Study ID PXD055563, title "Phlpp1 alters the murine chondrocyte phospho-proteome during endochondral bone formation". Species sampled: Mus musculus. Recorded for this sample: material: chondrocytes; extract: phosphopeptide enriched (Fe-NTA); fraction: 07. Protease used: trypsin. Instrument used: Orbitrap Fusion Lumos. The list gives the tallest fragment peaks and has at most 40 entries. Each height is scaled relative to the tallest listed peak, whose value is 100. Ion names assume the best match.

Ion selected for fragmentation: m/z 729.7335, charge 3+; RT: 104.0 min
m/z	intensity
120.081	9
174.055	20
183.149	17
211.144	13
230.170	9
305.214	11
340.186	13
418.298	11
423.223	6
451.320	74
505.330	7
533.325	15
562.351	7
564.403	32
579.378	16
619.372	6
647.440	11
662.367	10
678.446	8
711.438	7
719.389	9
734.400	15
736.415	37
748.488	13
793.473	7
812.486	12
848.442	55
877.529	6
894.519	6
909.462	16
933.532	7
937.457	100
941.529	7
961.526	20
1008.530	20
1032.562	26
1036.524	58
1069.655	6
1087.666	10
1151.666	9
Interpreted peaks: {"451.320": "y(1) +K(tmtpro)", "564.403": "y(2) +I", "711.438": "y(3) +M(ox)", "812.486": "y(4) +T", "941.529": "y(5) +E", "1151.666": "y(7) +PL", "418.298": "b(1) +(tmtpro)-L", "533.325": "b(2) +D", "662.367": "b(3) +E", "719.389": "b(4) +G", "937.457": "b(5) +W(diox)", "1036.524": "b(6) +V", "647.440": "y(3)-CH4SO", "748.488": "y(4)-CH4SO", "877.529": "y(5)-CH4SO", "1087.666": "y(7)-CH4SO", "505.330": "a(2)", "909.462": "a(5)", "1008.530": "a(6)", "183.149": "int. PL-CO", "211.144": "int. PL", "340.186": "int. PLE", "305.214": "tag ion"}
Peptide matches: {"(tmtpro)-LDEGW(diox)VPLETM(ox)IK(tmtpro)": "90%"}
Mods: a TMTpro tag on the N-terminus, dioxidation on W5, oxidation on M11 and a TMTpro tag on K13; Theoretical neutral mass: 2186.1790 Da; Bond coverage: 11 of 12; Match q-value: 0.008; Order taken from the database: P7-L8